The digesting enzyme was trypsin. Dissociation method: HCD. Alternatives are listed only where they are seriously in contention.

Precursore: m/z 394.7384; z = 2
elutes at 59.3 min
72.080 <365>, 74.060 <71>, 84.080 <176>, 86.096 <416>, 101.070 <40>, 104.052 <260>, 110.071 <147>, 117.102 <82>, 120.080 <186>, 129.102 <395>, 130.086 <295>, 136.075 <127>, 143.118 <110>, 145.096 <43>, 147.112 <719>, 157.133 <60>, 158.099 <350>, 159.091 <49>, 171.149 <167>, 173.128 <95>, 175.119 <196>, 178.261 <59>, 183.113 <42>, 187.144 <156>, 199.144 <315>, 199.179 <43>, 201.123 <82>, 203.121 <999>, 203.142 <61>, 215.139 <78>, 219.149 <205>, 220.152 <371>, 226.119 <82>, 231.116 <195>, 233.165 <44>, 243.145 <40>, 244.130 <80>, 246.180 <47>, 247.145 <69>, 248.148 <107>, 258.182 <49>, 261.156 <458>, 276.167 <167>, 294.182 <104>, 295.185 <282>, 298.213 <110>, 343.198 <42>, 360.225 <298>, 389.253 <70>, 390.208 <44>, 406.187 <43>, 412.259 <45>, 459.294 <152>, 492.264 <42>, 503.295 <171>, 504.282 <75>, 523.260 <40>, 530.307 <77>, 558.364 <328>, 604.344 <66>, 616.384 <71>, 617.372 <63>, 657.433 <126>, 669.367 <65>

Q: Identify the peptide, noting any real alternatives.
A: MVVVVNK (99%)

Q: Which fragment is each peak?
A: 72.080 [imm(V)]; 84.080 [imm(K-NH3)]; 104.052 [imm(M)]; 129.102 [y1-H2O]; 130.086 [y1-NH3]; 147.112 [y1]; 171.149 [internal-VV-CO]; 199.144 [internal-VV]; 203.121 [a2]; 231.116 [b2]; 243.145 [y2-H2O]; 244.130 [y2-NH3]; 261.156 [y2]; 298.213 [internal-VVV]; 343.198 [y3-NH3]; 360.225 [y3]; 412.259 [internal-VVVN]; 459.294 [y4]; 558.364 [y5]; 657.433 [y6]

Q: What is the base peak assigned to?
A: What appears at m/z 203.121 is a2, namely the first 2 residues (MV), charge 1+, minus CO.